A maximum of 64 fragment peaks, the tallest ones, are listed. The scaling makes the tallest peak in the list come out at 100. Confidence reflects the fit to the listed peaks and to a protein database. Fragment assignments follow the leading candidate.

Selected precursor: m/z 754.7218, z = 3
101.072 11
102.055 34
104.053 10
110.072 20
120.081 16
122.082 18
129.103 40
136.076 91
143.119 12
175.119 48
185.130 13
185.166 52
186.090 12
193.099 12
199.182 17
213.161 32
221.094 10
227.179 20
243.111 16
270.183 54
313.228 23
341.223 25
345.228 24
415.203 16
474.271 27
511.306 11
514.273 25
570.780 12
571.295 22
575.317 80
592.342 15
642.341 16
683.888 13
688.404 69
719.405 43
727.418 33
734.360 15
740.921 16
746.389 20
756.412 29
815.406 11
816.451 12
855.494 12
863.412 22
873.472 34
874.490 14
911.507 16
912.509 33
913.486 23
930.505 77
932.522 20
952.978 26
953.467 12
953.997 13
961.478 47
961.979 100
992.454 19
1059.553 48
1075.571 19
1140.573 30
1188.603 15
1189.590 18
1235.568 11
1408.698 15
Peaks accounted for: immonium Q = 101.072, immonium E = 102.055, immonium Y = 136.076, y1 = 175.119, a2 = 185.166, internal GQ = 186.090, internal GY-CO = 193.099, b2 = 213.161, internal GY = 221.094, internal GGQ = 243.111, b3 = 270.183, a4 = 313.228, b4 = 341.223, y3 = 345.228, internal PPGY = 415.203, y4 = 474.271, internal PPGYV = 514.273, internal PPGYVG = 571.295, y5 = 575.317, b7 = 592.342, y6 = 688.404, y7 = 816.451, y8 = 873.472, b10 = 911.507, y9-H2O = 912.509, y9-NH3 = 913.486, y9 = 930.505, y18-NH3++ = 952.978, y18++ = 961.478, y18++ iso1 = 961.979, y10 = 1059.553, y11 = 1188.603, y13 = 1408.698
Possible sequences:
1. LVGAPPGYVGYEEGGQLTEAVR (99%)
Modified residues: none; Cleavages seen: 16 of 21; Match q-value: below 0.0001

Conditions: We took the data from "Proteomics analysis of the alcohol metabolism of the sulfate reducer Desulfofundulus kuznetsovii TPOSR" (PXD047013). The material is from Desulfofundulus sp. TPOSR. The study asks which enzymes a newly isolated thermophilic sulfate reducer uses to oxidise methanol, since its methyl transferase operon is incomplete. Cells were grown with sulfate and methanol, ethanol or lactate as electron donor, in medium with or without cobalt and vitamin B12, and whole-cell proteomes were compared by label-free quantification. Sample conditions: strain: TPOSR (DSM 110707); genome: GCF_011393055.1; material: cells; treatment: lactate (20 mM) as electron donor; time: mid-exponential phase. Enzyme used for proteolysis: trypsin. Data were collected with HCD fragmentation on Orbitrap Exploris 480.